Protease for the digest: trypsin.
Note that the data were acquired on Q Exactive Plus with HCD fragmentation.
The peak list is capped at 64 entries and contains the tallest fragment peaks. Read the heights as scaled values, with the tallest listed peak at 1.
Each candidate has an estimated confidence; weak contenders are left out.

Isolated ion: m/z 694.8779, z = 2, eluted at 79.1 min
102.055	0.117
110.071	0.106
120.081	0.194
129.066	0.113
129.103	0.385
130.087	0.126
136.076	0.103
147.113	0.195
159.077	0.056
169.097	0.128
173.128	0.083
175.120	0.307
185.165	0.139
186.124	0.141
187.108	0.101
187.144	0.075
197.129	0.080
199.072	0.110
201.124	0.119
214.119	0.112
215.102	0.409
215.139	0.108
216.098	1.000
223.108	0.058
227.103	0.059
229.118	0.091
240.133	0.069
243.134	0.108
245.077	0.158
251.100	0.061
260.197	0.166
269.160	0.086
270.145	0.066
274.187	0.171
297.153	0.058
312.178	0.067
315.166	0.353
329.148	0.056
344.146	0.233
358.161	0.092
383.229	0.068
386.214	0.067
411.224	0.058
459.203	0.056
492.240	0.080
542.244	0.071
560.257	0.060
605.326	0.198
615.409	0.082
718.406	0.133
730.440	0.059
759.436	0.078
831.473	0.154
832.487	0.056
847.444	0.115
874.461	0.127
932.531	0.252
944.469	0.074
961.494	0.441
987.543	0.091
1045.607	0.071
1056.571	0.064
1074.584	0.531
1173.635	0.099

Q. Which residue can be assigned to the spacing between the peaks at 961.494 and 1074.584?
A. A gap of 113.090 fits leucine or isoleucine (L/I), residue mass 113.084.

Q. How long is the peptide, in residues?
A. Peptide length = 12 residues.

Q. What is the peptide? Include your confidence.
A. TNVINEILSTER (99%)

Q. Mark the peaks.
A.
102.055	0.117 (E immonium)
110.071	0.106 (?)
120.081	0.194 (?)
129.066	0.113 (?)
129.103	0.385 (?)
130.087	0.126 (?)
136.076	0.103 (?)
147.113	0.195 (?)
159.077	0.056 (?)
169.097	0.128 (?)
173.128	0.083 (?)
175.120	0.307 (y1)
185.165	0.139 (?)
186.124	0.141 (?)
187.108	0.101 (?)
187.144	0.075 (?)
197.129	0.080 (?)
199.072	0.110 (b2-NH3)
201.124	0.119 (?)
214.119	0.112 (?)
215.102	0.409 (?)
215.139	0.108 (?)
216.098	1.000 (b2)
223.108	0.058 (?)
227.103	0.059 (?)
229.118	0.091 (?)
240.133	0.069 (?)
243.134	0.108 (?)
245.077	0.158 (?)
251.100	0.061 (?)
260.197	0.166 (?)
269.160	0.086 (?)
270.145	0.066 (?)
274.187	0.171 (?)
297.153	0.058 (b3-H2O)
312.178	0.067 (?)
315.166	0.353 (b3)
329.148	0.056 (?)
344.146	0.233 (?)
358.161	0.092 (?)
383.229	0.068 (?)
386.214	0.067 (?)
411.224	0.058 (b4-NH3)
459.203	0.056 (?)
492.240	0.080 (y4)
542.244	0.071 (?)
560.257	0.060 (?)
605.326	0.198 (y5)
615.409	0.082 (?)
718.406	0.133 (y6)
730.440	0.059 (?)
759.436	0.078 (?)
831.473	0.154 (?)
832.487	0.056 (?)
847.444	0.115 (y7)
874.461	0.127 (?)
932.531	0.252 (?)
944.469	0.074 (y8-NH3)
961.494	0.441 (y8)
987.543	0.091 (?)
1045.607	0.071 (?)
1056.571	0.064 (y9-H2O)
1074.584	0.531 (y9)
1173.635	0.099 (y10)